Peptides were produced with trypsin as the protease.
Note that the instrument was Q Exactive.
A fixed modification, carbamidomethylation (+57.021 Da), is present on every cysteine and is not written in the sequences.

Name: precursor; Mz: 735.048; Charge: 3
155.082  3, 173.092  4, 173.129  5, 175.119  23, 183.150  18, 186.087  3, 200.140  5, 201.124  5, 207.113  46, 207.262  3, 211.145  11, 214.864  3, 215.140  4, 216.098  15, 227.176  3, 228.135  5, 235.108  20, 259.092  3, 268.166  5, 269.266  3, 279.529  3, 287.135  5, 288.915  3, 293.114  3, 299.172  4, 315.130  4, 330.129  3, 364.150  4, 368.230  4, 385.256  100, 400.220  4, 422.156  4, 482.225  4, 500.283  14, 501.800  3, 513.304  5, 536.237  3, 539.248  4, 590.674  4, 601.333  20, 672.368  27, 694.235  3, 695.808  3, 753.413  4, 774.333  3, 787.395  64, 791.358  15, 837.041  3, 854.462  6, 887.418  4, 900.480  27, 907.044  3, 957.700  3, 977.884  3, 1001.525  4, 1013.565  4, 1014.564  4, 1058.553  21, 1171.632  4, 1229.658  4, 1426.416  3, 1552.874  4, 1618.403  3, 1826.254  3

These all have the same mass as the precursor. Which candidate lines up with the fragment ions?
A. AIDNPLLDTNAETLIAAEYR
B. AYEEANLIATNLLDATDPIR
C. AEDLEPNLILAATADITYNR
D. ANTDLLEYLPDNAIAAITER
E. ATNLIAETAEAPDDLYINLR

B. The number of matched b and y ions is 1 for A, 11 for B, 1 for C, 3 for D and 5 for E.

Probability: 99%
Annotation:
  155.082 int. AT-H2O
  173.092 int. AT
  175.119 y1
  183.150 int. PI-CO
  186.087 int. AN
  200.140 int. NL-CO
  207.113 a2
  211.145 int. PI
  216.098 int. TN
  227.176 int. LI
  228.135 int. NL
  235.108 b2
  259.092 int. EE
  287.135 int. ATN
  293.114 int. YE
  299.172 int. ANL
  315.130 int. EAN
  330.129 int. EEA
  364.150 b3
  368.230 y3-NH3
  385.256 y3
  400.220 int. IATN
  422.156 int. YEE
  500.283 y4
  601.333 y5
  672.368 y6
  774.333 b7-NH3
  787.395 y7
  791.358 b7
  887.418 b8-NH3
  900.480 y8
  1013.565 y9
  1014.564 y9 isotope